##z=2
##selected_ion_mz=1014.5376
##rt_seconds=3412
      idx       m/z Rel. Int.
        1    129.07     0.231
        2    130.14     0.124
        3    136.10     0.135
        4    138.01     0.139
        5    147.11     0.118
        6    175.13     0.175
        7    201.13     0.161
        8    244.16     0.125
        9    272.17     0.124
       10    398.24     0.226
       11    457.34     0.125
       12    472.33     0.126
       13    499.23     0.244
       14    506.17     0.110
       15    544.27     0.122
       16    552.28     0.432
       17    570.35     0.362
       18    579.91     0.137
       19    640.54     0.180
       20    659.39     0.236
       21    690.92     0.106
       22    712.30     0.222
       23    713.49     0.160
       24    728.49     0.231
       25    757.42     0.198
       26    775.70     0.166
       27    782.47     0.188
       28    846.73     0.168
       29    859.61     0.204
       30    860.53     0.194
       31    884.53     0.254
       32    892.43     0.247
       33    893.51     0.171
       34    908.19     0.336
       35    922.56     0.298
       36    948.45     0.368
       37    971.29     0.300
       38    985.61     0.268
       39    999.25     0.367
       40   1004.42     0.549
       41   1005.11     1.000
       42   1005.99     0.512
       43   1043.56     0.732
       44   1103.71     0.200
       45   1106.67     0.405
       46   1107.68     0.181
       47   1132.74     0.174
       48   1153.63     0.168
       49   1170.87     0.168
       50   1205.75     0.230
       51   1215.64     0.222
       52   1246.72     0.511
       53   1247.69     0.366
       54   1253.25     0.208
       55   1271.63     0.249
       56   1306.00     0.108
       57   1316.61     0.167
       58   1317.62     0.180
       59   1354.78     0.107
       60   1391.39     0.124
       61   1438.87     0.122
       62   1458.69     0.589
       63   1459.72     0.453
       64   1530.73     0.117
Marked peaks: 175.13 is y1, 244.16 is y2-H2O or b2-NH3, 398.24 is b3, 499.23 is b4, 552.28 is b5-H2O, 570.35 is b5, 712.30 is y6, 782.47 is b7, 922.56 is y8, 1005.11 is p-H2O++, 1106.67 is b10, 1107.68 is b10 isotope, 1246.72 is y11, 1247.69 is y11 isotope, 1316.61 is b12, 1458.69 is y13, 1459.72 is y13 isotope
Peptide matches:
1) IFHTAPDPNIPLPQPQSR - 90%
Modified residues: none; Theoretical neutral mass: 2027.0589 Da; Share of listed intensity explained: 37%; Bond coverage: 7 of 17; From protein: Rho GTPase-activating protein 42 (Arhgap42, B2RQE8); Taxon: Mus musculus; Observed mass: 2027.061 Da

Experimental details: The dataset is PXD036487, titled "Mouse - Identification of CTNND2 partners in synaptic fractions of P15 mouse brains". The origin of the sample is Mus musculus. Recorded for this sample: strain: Swiss; material: brain synaptic membrane fraction; time: postnatal day 15. Protein cleavage by trypsin. Instrument used: Orbitrap Fusion. Fragmentation used: HCD. Fragment m/z values are accurate only to about 0.5.